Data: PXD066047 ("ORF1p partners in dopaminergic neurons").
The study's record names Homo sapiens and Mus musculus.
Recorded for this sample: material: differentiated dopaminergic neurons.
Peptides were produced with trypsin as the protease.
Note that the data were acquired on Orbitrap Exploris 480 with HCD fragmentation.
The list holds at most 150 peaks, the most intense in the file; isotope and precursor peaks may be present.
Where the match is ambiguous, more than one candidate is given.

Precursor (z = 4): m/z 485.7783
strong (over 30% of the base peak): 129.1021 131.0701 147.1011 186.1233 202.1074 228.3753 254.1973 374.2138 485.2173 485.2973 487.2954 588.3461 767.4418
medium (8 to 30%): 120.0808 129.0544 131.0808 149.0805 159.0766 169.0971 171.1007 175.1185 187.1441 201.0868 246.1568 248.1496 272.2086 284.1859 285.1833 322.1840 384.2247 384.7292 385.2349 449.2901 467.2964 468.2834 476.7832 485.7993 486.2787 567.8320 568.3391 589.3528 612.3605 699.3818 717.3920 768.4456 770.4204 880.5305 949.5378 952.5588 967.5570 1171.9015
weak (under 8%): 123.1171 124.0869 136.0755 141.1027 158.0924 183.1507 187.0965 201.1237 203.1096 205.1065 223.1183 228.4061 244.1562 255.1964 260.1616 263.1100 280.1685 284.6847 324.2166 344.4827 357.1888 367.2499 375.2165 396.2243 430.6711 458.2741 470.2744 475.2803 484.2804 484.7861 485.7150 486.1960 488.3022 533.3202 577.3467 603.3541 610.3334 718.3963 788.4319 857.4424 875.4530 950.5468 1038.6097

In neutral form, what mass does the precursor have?
1939.084 Da, obtained as 4 × (m/z − 1.00728).

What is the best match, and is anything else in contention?
GKPIRLTADLSAETLQAR
Reliability: very high, 99%

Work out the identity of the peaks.
158.0924 y1-NH3, 169.0971 b2-NH3, 175.1185 y1, 186.1233 b2, 244.1562 y4(2+), 246.1568 y2, 324.2166 b6-H2O(2+), 357.1888 y3-NH3, 374.2138 y3, 375.2165 y3 isotope, 470.2744 y4-NH3, 476.7832 b9(2+), 533.3202 b10(2+), 567.8320 b11-H2O(2+), 568.3391 b11-H2O(2+) isotope, 588.3461 y5, 589.3528 y5 isotope, 603.3541 b12-H2O(2+), 612.3605 b12(2+), 699.3818 y6-H2O, 717.3920 y6, 718.3963 y6 isotope, 770.4204 y7-H2O, 788.4319 y7, 857.4424 y8-H2O, 875.4530 y8, 952.5588 b9

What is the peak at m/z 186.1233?
The signal at m/z 186.1233 corresponds to b2, namely the first 2 residues (GK), charge 1+.

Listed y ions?
y1, y2, y3, y4, y5, y6, y7 and y8.